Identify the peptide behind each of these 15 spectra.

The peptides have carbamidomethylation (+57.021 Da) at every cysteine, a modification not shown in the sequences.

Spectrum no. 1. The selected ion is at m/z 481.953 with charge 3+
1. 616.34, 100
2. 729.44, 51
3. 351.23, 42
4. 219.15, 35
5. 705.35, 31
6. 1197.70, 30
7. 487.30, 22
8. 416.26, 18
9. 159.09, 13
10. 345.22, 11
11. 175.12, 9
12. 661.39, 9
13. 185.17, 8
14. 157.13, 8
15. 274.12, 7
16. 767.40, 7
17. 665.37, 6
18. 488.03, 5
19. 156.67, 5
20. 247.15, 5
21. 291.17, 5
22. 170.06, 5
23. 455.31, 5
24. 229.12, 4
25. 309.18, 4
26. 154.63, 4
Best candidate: FVVRNIVEAAAVR, firm
Calculated monoisotopic mass: 1442.8358 Da
Backbone bonds with an ion: 7 of 12
Protein: Small ribosomal subunit protein eS26 (rps-26, O45499)
Location: 39-51
Interpreted peaks:
- 175.12: y1
- 219.15: a2
- 229.12: int VE
- 247.15: b2
- 345.22: y3
- 416.26: y4
- 487.30: y5
- 616.34: y6
- 729.44: b6
- 1197.70: y11

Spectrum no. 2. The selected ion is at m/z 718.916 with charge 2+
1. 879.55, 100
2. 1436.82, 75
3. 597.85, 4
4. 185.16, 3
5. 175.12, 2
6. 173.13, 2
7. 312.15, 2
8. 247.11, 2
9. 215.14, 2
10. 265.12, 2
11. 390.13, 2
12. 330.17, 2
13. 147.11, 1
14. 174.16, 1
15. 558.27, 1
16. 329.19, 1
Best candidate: IESLDPALIRPGR, good
Calculated monoisotopic mass: 1435.8147 Da
Backbone bonds with an ion: 5 of 12
Protein: Probable 26S proteasome regulatory subunit 4 (rpt-2, O16368)
Location: 337-349
Interpreted peaks:
- 175.12: y1
- 215.14: a2
- 312.15: b3-H2O
- 329.19: y3
- 330.17: b3
- 558.27: b5
- 597.85: y11²⁺
- 879.55: y8
- 1436.82: parent

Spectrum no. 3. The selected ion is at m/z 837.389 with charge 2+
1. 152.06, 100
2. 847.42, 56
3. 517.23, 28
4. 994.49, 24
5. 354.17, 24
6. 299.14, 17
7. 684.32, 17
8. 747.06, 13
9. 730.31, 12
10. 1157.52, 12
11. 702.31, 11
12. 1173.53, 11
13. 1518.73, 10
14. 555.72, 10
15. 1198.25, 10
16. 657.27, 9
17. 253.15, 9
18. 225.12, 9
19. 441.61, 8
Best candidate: (-17.03)-QIEYYFSEENLQK, good
Calculated monoisotopic mass: 1672.7621 Da
Backbone bonds with an ion: 5 of 12
Protein: La-related protein 1 (larp-1, D5MCN2)
Location: 586-598
Interpreted peaks:
- 225.12: b2
- 354.17: b3
- 517.23: b4
- 847.42: y7
- 994.49: y8

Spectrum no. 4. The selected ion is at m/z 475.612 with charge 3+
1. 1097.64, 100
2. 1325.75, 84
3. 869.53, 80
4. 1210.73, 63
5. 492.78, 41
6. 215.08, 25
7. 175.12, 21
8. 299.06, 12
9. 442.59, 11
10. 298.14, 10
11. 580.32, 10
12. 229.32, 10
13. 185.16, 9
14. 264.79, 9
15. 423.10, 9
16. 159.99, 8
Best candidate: VDILDSALLRPGR, firm
Calculated monoisotopic mass: 1423.8147 Da
Backbone bonds with an ion: 6 of 12
Protein: AFG3-like protein spg-7 (spg-7, Q9N3T5)
Location: 443-455
Interpreted peaks:
- 175.12: y1
- 442.59: y12³⁺
- 492.78: y9²⁺
- 869.53: y8
- 1097.64: y10
- 1210.73: y11
- 1325.75: y12

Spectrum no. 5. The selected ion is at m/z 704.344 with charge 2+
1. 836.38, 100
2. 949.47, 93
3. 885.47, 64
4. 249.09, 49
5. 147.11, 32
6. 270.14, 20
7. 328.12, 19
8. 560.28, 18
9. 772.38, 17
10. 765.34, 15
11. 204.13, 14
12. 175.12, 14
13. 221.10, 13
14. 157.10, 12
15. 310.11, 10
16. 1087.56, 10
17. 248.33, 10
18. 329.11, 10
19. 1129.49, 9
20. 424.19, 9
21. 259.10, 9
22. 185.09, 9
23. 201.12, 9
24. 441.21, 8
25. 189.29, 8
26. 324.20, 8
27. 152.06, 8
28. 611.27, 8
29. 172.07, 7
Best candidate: GNSSILADEM(+15.99)GLGK, firm
Calculated monoisotopic mass: 1406.6711 Da
Backbone bonds with an ion: 7 of 13
Protein: Chromodomain-helicase-DNA-binding protein 1 (chd-1, O17909)
Location: 423-436
Interpreted peaks:
- 147.11: y1
- 172.07: b2
- 201.12: int SI
- 204.13: y2
- 259.10: b3
- 328.12: b4-H2O
- 329.11: b4-NH3
- 441.21: b5-H2O
- 765.34: y7
- 836.38: y8
- 885.47: y9-CH4SO
- 949.47: y9

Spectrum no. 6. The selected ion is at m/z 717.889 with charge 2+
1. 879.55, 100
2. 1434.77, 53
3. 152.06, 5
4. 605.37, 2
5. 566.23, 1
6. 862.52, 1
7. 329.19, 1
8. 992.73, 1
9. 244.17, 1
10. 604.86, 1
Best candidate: (-17.03)-QDTLDPALLRPGR, good
Calculated monoisotopic mass: 1433.7627 Da
Backbone bonds with an ion: 3 of 12
Protein: Probable 26S proteasome regulatory subunit 6B (rpt-3, P46502)
Location: 310-322
Interpreted peaks:
- 329.19: y3
- 604.86: y11²⁺
- 862.52: y8-NH3
- 879.55: y8
- 1434.77: parent

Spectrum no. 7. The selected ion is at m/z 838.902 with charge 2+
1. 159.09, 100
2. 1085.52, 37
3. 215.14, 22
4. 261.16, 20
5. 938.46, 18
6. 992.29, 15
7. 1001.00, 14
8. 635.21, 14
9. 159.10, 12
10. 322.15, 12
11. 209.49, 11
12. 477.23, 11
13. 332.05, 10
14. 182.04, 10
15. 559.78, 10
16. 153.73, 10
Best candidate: EIWYFGLQYTDNK, good
Calculated monoisotopic mass: 1675.7882 Da
Backbone bonds with an ion: 4 of 12
Protein: Moesin/ezrin/radixin homolog 1 (erm-1, G5EGU8)
Location: 42-54
Interpreted peaks:
- 159.09: immonium W
- 215.14: a2
- 261.16: y2
- 477.23: y4
- 938.46: y8
- 1085.52: y9

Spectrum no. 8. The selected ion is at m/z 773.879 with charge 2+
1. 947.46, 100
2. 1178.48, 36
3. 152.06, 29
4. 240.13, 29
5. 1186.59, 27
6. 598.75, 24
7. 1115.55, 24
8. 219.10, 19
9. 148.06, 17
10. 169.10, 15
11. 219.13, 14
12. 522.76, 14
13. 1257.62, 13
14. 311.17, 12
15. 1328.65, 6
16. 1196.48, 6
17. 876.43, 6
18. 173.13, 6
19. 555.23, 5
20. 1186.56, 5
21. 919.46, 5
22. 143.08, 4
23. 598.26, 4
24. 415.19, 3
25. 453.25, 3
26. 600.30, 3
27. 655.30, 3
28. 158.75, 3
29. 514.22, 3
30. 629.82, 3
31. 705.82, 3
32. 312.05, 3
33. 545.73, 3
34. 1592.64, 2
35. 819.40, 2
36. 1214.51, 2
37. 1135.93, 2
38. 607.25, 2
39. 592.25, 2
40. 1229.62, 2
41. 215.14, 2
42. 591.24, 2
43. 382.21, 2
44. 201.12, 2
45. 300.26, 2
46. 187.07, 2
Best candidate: RTVFAEDGAPAAAAAE, firm
Calculated monoisotopic mass: 1545.7423 Da
Backbone bonds with an ion: 8 of 15
Protein: Lupus La protein (ssb-1, O01806)
Location: 381-396
Interpreted peaks:
- 143.08: int AA
- 148.06: y1
- 169.10: int AP
- 173.13: int TV-CO
- 201.12: int TV
- 219.10: y2
- 240.13: int APA
- 311.17: int APAA
- 382.21: int PAAAA
- 453.25: int PAAAAA
- 522.76: b10²⁺
- 600.30: y7
- 819.40: b7
- 919.46: a9
- 947.46: b9
- 1115.55: b11
- 1186.59: b12
- 1229.62: a13
- 1257.62: b13
- 1328.65: b14

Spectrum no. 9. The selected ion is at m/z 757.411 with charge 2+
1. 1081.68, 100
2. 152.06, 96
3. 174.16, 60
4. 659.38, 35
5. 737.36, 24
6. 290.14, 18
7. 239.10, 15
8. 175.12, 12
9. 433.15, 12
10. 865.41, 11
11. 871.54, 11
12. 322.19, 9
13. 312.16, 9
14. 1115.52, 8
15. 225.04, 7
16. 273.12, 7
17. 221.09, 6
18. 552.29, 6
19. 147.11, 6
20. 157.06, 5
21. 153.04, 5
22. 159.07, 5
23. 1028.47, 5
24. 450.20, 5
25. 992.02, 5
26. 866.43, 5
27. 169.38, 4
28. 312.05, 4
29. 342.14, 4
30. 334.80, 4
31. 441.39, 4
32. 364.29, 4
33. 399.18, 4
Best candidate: SGQCPILVATAVAAR, good
Calculated monoisotopic mass: 1512.8082 Da
Backbone bonds with an ion: 5 of 14
Protein: RNA helicase (vbh-1, Q65XX1)
Location: 446-460
Interpreted peaks:
- 175.12: y1
- 273.12: b3
- 433.15: b4
- 659.38: y7
- 871.54: y9
- 1081.68: y11

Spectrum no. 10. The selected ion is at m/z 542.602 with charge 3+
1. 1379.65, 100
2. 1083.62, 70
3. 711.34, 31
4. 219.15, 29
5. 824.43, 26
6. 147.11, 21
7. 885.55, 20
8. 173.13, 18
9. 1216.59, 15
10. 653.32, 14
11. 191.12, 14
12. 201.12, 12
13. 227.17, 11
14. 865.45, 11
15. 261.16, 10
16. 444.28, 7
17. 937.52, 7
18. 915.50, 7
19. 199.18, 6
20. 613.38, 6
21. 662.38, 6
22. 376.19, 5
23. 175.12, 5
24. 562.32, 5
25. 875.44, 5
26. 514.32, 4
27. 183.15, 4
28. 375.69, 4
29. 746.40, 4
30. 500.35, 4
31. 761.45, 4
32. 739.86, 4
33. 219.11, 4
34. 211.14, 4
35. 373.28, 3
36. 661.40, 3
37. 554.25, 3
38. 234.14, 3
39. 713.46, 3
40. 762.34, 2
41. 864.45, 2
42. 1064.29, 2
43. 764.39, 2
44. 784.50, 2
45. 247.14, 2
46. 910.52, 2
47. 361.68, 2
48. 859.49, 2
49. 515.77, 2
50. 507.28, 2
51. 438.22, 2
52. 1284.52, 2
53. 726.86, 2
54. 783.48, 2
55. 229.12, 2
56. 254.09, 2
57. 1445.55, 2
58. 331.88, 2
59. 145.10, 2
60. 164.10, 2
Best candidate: FVYGEDIAEAAERR, good
Calculated monoisotopic mass: 1624.7845 Da
Backbone bonds with an ion: 6 of 13
Protein: Asparagine--tRNA ligase, cytoplasmic (nars-1, Q19722)
Location: 410-423
Interpreted peaks:
- 175.12: y1
- 219.15: a2
- 247.14: b2
- 515.77: y9²⁺
- 739.86: y13²⁺
- 915.50: y8
- 1216.59: y11
- 1379.65: y12

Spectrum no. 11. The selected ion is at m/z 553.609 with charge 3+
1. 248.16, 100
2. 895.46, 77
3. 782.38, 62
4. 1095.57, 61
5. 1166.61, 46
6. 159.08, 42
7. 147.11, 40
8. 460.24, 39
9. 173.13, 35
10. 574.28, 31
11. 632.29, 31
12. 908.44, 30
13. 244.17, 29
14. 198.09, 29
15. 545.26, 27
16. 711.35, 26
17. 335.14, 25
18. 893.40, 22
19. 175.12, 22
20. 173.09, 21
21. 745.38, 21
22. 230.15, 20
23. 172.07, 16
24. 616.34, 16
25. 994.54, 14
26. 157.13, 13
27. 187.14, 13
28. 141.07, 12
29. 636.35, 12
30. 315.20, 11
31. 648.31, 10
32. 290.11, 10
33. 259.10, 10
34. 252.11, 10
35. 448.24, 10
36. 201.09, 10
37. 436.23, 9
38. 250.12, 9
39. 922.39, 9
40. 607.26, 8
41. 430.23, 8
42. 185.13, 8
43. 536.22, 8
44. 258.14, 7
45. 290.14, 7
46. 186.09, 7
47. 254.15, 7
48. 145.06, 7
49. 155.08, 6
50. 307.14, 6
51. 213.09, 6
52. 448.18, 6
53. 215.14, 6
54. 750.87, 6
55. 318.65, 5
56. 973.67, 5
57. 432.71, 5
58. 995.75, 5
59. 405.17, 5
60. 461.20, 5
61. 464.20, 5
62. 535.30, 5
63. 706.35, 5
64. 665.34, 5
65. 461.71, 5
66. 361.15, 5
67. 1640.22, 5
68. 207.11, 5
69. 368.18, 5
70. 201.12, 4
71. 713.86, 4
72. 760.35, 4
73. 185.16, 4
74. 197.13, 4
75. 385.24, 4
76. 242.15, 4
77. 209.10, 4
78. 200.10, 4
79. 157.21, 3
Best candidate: ASGNYATVIAHNPDTK, firm
Calculated monoisotopic mass: 1657.8060 Da
Backbone bonds with an ion: 12 of 15
Protein: Large ribosomal subunit protein uL2 (rpl-8, Q9XVF7)
Location: 129-144
Interpreted peaks:
- 141.07: b2-H2O
- 145.06: int SG
- 147.11: y1
- 157.13: int IA-CO
- 159.08: b2
- 172.07: int GN
- 173.09: y3-H2O²⁺
- 173.13: int TV-CO
- 185.13: int IA
- 198.09: b3-H2O
- 201.12: int TV
- 209.10: int AH
- 213.09: int PD
- 230.15: y2-H2O
- 248.16: y2
- 252.11: int HN
- 259.10: int SGN
- 335.14: int GNY
- 436.23: int IAHN
- 448.24: y8²⁺
- 460.24: y4
- 574.28: y5
- 665.34: y12²⁺
- 706.35: b14²⁺
- 711.35: y6
- 713.86: y13-NH3²⁺
- 750.87: y14²⁺
- 782.38: y7
- 895.46: y8
- 994.54: y9
- 1095.57: y10
- 1166.61: y11

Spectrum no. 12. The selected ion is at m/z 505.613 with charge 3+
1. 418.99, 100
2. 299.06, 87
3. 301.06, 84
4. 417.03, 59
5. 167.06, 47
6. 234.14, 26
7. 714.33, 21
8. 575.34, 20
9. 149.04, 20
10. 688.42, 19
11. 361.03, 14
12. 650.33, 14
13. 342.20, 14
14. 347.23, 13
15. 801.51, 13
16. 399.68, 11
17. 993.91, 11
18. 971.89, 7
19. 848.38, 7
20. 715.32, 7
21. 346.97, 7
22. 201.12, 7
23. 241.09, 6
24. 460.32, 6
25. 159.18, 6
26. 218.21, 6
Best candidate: M(+15.99)RPPSELLDIISK, firm
Calculated monoisotopic mass: 1513.8174 Da
Backbone bonds with an ion: 6 of 12
Protein: DNA polymerase V (CELE_K04C2.2, Q21210)
Location: 1-13
Interpreted peaks:
- 234.14: y2
- 347.23: y3
- 460.32: y4
- 575.34: y5
- 688.42: y6
- 714.33: b6
- 801.51: y7

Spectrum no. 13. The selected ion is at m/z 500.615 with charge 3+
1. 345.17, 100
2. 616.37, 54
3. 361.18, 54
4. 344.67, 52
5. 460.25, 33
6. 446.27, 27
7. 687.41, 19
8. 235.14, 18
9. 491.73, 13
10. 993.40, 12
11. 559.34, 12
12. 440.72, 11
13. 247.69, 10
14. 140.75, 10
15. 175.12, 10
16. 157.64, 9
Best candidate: EKLEAELAGLEGLK, good
Calculated monoisotopic mass: 1498.8243 Da
Backbone bonds with an ion: 4 of 13
Protein: Serine/threonine-protein kinase spk-1 (spk-1, Q03563)
Location: 624-637
Interpreted peaks:
- 446.27: y4
- 559.34: y5
- 616.37: y6
- 687.41: y7

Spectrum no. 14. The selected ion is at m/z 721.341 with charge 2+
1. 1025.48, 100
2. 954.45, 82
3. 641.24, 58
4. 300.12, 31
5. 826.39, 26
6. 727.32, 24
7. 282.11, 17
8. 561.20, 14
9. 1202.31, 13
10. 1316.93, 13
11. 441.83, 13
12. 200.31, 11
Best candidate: DTTVAGAVTQCYR, good
Calculated monoisotopic mass: 1440.6667 Da
Backbone bonds with an ion: 4 of 12
Protein: Large ribosomal subunit protein eL20 (rpl-18A, O44480)
Location: 102-114
Interpreted peaks:
- 300.12: b3-H2O
- 727.32: y5
- 826.39: y6
- 954.45: y8
- 1025.48: y9

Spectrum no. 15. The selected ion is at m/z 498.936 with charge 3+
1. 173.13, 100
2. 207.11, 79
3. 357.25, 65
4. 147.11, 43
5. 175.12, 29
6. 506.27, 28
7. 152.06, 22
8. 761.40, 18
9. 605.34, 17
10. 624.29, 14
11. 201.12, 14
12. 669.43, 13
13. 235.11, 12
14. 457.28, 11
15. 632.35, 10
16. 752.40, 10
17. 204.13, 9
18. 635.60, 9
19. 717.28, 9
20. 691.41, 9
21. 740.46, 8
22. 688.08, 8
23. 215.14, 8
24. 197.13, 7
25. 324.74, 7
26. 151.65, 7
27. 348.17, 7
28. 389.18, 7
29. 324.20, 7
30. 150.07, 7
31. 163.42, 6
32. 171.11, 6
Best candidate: GIHAMGGMAAQIPIK, good
Calculated monoisotopic mass: 1493.7847 Da
Backbone bonds with an ion: 6 of 14
Protein: Bifunctional glyoxylate cycle protein (icl-1, Q10663)
Location: 758-772
Interpreted peaks:
- 147.11: y1
- 171.11: b2
- 357.25: y3
- 624.29: b7
- 669.43: y6
- 740.46: y7

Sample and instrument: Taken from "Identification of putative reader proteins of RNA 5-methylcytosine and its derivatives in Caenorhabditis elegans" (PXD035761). Sample from Caenorhabditis elegans. Enzyme used for proteolysis: trypsin. For these measurements the instrument was Q Exactive. Where isotope peaks gave a fragment's charge, it was converted to its singly charged m/z.